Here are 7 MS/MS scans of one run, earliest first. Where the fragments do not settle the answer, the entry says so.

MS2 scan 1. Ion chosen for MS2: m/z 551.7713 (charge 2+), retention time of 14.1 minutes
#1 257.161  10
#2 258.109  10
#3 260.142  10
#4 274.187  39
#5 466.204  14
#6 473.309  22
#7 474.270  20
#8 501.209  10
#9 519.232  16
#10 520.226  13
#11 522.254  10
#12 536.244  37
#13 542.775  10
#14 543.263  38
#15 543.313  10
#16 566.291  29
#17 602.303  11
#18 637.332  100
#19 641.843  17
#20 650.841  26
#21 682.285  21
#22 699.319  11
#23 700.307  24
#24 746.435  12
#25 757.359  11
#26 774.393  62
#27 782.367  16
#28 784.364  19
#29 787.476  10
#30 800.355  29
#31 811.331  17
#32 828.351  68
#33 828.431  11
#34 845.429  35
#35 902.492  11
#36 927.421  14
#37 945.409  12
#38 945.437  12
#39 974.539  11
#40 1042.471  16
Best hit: RYTDYEVR as its M+1 isotope
Reliability: 90%
PTMs: none | Calculated mass: 1100.5251 Da | Order taken from the database: T3-D4
Fragment ions:
| m/z | ion |
|---|---|
| 257.161 | y2-NH3 |
| 274.187 | y2 |
| 536.244 | b4 |
| 566.291 | y4 |
| 682.285 | b5-NH3 |
| 699.319 | b5 |
| 782.367 | y6 |
| 800.355 | a6 |
| 811.331 | b6-NH3 |
| 828.351 | b6 |
| 927.421 | b7 |
| 945.437 | y7 |
Apparently also in the isolation window: [Acetyl]-SQAHYEAVR/2 at m/z 551.77, with b2 258.109, b4 466.204, y4 474.270, y5 637.332, y6 774.393, y7 845.429

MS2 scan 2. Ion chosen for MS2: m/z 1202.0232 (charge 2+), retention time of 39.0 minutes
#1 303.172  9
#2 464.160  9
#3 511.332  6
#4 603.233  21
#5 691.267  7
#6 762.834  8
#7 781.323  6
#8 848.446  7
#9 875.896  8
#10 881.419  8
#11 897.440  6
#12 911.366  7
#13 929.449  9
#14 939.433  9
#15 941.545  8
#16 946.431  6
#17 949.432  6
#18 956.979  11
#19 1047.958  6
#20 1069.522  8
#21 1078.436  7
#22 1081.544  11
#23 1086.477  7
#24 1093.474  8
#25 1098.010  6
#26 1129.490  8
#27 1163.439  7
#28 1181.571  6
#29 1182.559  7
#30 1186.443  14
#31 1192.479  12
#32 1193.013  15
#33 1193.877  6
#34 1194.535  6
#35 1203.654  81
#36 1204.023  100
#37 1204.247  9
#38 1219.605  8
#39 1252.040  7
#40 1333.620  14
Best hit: HAC[Carbamidomethyl]AYC[Carbamidomethyl]GIHDPAAVVMC[Carbamidomethyl]NQTK
Reliability: 60%
Alternative assignments: another sequence or form (40%)
Fragment ions:
| m/z | ion |
|---|---|
| 603.233 | b5 |
| 781.323 | y6 |
| 1078.436 | b19 2+ |
| 1193.013 | parent-H2O 2+ |
| 1333.620 | y12 |

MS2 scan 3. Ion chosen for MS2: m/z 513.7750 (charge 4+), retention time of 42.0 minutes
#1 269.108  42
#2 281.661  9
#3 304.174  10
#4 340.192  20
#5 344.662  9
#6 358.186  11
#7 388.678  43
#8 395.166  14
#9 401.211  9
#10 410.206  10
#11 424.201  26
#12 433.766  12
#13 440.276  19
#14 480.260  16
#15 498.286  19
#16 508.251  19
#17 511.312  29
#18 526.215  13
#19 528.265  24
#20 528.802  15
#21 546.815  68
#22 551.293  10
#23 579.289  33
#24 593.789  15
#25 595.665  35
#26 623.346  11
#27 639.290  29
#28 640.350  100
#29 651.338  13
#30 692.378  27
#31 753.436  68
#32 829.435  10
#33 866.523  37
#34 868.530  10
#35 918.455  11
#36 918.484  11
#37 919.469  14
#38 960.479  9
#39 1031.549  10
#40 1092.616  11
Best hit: MHIAGEHAIPELLEAHKR
Reliability: 99%
PTMs: none | Calculated mass: 2051.0735 Da | Error: -1.3 ppm | Order taken from the database: M1-H2, I3-E6, H16-R18
Fragment ions:
| m/z | ion |
|---|---|
| 269.108 | b2 |
| 388.678 | b7 2+ |
| 395.166 | internal-AGEH |
| 424.201 | b8 2+ |
| 433.766 | y7 2+ |
| 440.276 | y3 |
| 498.286 | y8 2+ |
| 511.312 | y4 |
| 546.815 | y9 2+ |
| 593.789 | b11 2+ |
| 639.290 | b6 |
| 640.350 | y5 |
| 753.436 | y6 |
| 866.523 | y7 |
| 960.479 | b9 |
| 1092.616 | y9 |

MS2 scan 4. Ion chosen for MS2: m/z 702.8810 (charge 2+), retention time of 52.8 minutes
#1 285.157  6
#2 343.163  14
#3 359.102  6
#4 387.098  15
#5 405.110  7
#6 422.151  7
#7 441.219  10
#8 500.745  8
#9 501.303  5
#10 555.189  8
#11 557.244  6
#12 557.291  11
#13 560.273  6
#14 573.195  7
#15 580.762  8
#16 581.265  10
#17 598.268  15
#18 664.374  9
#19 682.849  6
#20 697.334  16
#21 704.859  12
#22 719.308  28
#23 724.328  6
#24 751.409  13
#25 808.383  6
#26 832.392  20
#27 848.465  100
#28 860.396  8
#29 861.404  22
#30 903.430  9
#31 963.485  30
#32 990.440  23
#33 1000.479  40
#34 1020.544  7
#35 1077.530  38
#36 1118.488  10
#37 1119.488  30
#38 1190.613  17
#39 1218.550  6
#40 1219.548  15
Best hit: TLINDPSYNLVR
Reliability: 99%
PTMs: none | Calculated mass: 1403.7409 Da | Error: +4.7 ppm | Order taken from the database: T1-L2, Y8-R12
Fragment ions:
| m/z | ion |
|---|---|
| 343.163 | internal-IND |
| 557.291 | b5 |
| 664.374 | y5 |
| 751.409 | y6 |
| 848.465 | y7 |
| 963.485 | y8 |
| 1000.479 | b9-H2O |
| 1077.530 | y9 |
| 1190.613 | y10 |
Apparently also in the isolation window: NAVEEYVYEMR/2 at m/z 701.82, with b3 285.157, y4 598.268, y5 697.334, y6 860.396

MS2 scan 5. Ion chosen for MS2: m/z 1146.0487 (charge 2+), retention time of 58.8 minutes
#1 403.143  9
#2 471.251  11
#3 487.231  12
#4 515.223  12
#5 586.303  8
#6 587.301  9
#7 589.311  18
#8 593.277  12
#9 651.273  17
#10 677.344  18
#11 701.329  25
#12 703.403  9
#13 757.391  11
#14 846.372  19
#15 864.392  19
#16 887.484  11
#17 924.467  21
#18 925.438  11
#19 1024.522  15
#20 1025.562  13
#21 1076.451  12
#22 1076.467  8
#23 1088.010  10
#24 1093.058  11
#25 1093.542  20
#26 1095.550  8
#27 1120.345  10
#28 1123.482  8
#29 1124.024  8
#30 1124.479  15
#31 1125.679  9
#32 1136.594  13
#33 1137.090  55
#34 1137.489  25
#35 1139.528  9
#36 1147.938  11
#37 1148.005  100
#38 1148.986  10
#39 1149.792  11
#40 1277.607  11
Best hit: VSWNVDYPDYKPVEYTTSK
Reliability: 90%
PTMs: none | Calculated mass: 2290.0794 Da | Error: +1.5 ppm | Order taken from the database: V1-N4, P8-D9, Y10-K11, P12-K19
Fragment ions:
| m/z | ion |
|---|---|
| 487.231 | b4 |
| 586.303 | b5 |
| 701.329 | b6 |
| 846.372 | b7-H2O |
| 864.392 | b7 |
| 924.467 | y8 |
| 1076.467 | b9 |
| 1088.010 | y18-NH3 2+ |

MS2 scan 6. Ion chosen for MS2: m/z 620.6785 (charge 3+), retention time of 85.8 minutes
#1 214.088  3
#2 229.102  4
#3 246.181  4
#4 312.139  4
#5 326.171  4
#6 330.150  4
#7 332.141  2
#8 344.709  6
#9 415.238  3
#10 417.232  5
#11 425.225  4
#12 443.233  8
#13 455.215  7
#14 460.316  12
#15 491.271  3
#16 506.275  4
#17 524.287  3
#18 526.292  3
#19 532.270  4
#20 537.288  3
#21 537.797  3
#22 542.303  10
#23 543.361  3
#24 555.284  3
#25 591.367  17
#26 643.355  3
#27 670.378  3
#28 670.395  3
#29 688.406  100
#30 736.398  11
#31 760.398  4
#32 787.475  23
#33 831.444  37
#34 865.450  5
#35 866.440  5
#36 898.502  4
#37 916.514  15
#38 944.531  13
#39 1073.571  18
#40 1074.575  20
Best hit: KVMFLPDIEVPMTIVK
Reliability: 90%
PTMs: none | Calculated mass: 1859.0301 Da | Error: -8.8 ppm | Order taken from the database: K1-F4, L5-D7, P11-M12, T13-I14, V15-K16
Fragment ions:
| m/z | ion |
|---|---|
| 229.102 | internal-PM |
| 246.181 | y2 |
| 312.139 | internal-PMT-H2O |
| 326.171 | internal-LPD |
| 330.150 | internal-PMT |
| 344.709 | y6 2+ |
| 443.233 | internal-PMTI |
| 455.215 | internal-PDIE |
| 460.316 | y4 |
| 491.271 | internal-VMFL |
| 506.275 | b4 |
| 537.288 | b9 2+ |
| 542.303 | internal-PMTIV |
| 670.395 | y6-H2O |
| 688.406 | y6 |
| 787.475 | y7 |
| 831.444 | b7 |
| 898.502 | y8-H2O |
| 916.514 | y8 |
| 944.531 | b8 |
| 1073.571 | b9 |
| 1074.575 | b9 M+1 |

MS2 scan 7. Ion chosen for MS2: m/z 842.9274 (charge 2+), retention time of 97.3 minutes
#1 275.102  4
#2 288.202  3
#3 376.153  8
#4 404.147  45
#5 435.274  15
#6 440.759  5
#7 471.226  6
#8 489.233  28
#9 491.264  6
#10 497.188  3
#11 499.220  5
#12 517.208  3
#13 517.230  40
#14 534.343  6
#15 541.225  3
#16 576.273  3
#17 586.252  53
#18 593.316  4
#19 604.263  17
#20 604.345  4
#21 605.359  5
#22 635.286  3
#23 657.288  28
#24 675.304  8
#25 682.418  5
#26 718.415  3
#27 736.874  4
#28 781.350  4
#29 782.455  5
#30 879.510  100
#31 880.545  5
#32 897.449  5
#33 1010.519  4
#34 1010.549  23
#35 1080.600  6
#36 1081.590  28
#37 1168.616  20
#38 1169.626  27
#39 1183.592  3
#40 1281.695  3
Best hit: [Gln->pyro-Glu]-QYEISAMPTFVFIR
Reliability: 99%
PTMs: cyclisation to pyroglutamate on the N-terminus | Calculated mass: 1683.8331 Da | Error: +4.3 ppm | Order taken from the database: Q1-Y2, T9-F10, I13-R14
Fragment ions:
| m/z | ion |
|---|---|
| 275.102 | b2 |
| 288.202 | y2 |
| 376.153 | a3 |
| 404.147 | b3 |
| 435.274 | y3 |
| 489.233 | a4 |
| 499.220 | b4-H2O |
| 517.230 | b4 |
| 534.343 | y4 |
| 586.252 | b5-H2O |
| 604.263 | b5 |
| 657.288 | b6-H2O |
| 675.304 | b6 |
| 782.455 | y6 |
| 879.510 | y7 |
| 1010.549 | y8 |
| 1081.590 | y9 |
| 1168.616 | y10 |
| 1169.626 | y10 M+1 |
| 1281.695 | y11 |

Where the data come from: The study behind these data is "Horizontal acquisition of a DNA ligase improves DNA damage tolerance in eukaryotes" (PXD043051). Sampled organism(s): Adineta vaga. The sample: material: whole animal soluble protein extract. The protease here was trypsin. MS/MS acquired on timsTOF Pro.